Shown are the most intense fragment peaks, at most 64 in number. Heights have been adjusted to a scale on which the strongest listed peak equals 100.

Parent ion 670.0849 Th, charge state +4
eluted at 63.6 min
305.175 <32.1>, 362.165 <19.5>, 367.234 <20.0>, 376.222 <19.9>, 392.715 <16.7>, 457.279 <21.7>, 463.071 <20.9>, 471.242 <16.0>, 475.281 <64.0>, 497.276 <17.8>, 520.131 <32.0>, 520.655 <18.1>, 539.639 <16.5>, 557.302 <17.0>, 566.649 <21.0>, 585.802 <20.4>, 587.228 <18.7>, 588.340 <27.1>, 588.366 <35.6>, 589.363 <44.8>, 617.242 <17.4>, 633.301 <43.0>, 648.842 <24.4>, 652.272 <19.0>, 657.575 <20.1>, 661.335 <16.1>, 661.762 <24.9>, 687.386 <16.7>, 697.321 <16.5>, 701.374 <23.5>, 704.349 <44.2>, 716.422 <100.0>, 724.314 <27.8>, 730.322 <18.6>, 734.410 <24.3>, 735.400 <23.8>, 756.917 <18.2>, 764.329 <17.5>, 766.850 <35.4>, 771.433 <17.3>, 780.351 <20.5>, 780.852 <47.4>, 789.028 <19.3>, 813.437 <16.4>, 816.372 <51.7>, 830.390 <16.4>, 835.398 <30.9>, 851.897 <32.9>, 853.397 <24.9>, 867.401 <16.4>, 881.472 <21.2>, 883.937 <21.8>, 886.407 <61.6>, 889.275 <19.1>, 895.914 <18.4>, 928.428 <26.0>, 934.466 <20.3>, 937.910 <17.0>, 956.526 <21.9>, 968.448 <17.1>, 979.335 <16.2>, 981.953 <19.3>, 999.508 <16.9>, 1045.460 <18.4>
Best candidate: GKFEELMVC(+57.02)SHEIAASTAQLVAASK
Certainty: strong
Elemental formula: C115H189N31O38S2
Precursor mass error: -5.5 ppm
Bond coverage: 12 of 24
Neutral mass: 2676.310 Da
Peak identities: 716.422 y7+, 475.281 y5+, 886.407 b16-H2O++, 816.372 b14++, 780.852 b13++, 704.349 b6+, 588.366 y6+, 851.897 b15++, 305.175 y3+, 835.398 b7+, 724.314 b12++, 457.279 y5-H2O+, 934.466 b8+, 376.222 y4+, 1045.460 b19++, 697.321 b19+++

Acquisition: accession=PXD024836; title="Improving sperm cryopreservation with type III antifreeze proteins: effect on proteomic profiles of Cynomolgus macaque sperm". Conditions of this sample: organism: Macaca fascicularis; material: sperm. Digestion protease: trypsin. Instrument = timsTOF Pro.